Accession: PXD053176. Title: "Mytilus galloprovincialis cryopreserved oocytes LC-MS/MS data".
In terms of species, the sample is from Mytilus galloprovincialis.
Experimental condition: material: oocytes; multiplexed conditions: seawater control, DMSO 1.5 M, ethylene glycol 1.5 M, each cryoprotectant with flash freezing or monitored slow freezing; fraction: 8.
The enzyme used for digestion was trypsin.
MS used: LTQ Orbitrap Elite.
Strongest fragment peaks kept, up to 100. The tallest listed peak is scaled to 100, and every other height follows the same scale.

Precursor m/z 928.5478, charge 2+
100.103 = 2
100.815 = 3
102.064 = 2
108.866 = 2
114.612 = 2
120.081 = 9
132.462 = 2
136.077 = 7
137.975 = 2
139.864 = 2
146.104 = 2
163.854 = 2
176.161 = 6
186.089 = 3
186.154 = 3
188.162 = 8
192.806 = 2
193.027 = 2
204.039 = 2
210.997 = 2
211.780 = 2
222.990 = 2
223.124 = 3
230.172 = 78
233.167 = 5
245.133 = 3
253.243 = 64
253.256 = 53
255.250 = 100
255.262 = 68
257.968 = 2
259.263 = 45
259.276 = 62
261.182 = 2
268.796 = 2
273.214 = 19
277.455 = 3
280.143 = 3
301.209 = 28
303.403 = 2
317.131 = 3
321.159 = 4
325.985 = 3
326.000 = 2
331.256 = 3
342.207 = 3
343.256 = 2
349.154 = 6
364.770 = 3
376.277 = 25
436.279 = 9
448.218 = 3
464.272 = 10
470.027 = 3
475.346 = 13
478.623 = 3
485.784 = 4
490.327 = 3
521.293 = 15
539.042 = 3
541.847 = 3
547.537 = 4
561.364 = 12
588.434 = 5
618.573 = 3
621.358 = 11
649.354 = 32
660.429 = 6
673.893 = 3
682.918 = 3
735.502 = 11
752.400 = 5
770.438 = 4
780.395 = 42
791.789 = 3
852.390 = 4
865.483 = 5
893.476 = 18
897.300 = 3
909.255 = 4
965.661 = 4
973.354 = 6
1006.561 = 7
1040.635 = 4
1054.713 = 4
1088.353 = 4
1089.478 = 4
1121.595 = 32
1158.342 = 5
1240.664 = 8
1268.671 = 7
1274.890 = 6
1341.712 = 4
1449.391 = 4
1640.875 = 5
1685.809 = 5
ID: (tmt)-AYGQMLLDFIVK(tmt) - 99%
Elemental formula: C82[13C]8H144N16[15N]2O21S
Calculated mass: 1855.0683 Da
Mass error: +6.9 ppm
Matched intensity: 40%
Organism: Mytilus galloprovincialis
Measured neutral mass: 1855.081 Da
Order taken from the database: none
Fragment assignments:
120.081  imm F
136.077  imm Y
230.172  cleaved tag
273.214  a1
301.209  b1
317.131  int(GQM)
342.207  int(LLD)
349.154  int(YGQ)
376.277  y1
436.279  a2
464.272  b2
475.346  y2
521.293  b3
588.434  y3
621.358  a4
649.354  b4
735.502  y4
752.400  a5
780.395  b5
865.483  a6
893.476  b6
1006.561  b7
1121.595  b8
1240.664  a9
1268.671  b9